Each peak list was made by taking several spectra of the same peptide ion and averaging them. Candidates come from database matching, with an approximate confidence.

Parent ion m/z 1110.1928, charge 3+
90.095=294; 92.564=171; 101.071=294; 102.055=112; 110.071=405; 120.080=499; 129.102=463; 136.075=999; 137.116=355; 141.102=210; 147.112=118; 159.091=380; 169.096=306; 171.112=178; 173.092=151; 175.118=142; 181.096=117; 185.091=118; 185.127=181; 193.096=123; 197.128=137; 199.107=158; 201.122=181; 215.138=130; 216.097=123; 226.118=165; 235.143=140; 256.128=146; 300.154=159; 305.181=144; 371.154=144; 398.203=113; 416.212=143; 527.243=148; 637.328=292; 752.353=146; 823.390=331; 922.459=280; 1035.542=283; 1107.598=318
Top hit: TATAAELSQYGNPTTCEIDNGGVIVADGFQASK (confidence 90%)
Mods: none
Monoisotopic mass: 3327.5565 Da
Explained intensity: 60%
Backbone bonds with an ion: 9 of 32
Protein match: Probable bifunctional chitinase/lysozyme (chiA, P13656)
Location: 387-419
Stretches of unproven order: T1-A2, T3-A5, E6-V23, G28-Q30, A31-S32
Peak annotations:
m/z 147.11: y_1
m/z 305.18: y_3
m/z 637.33: y_6
m/z 752.35: y_7
m/z 823.39: y_8
m/z 922.46: y_9
m/z 1035.54: y_10
m/z 173.09: b_2
m/z 416.21: b_5
m/z 129.10: y_1-H2O
m/z 256.13: b_3-H2O
m/z 398.20: b_5-H2O
m/z 527.24: b_6-H2O
m/z 171.11: int VA
m/z 181.10: int PT-H2O
m/z 199.11: int PT
m/z 201.12: int LS
m/z 216.10: int SQ
m/z 300.15: int PTT
m/z 101.07: Q immonium
m/z 102.06: E immonium
m/z 120.08: F immonium
m/z 136.08: Y immonium

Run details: The biological material was derived from Escherichia coli. The peptide ions were fragmented by HCD.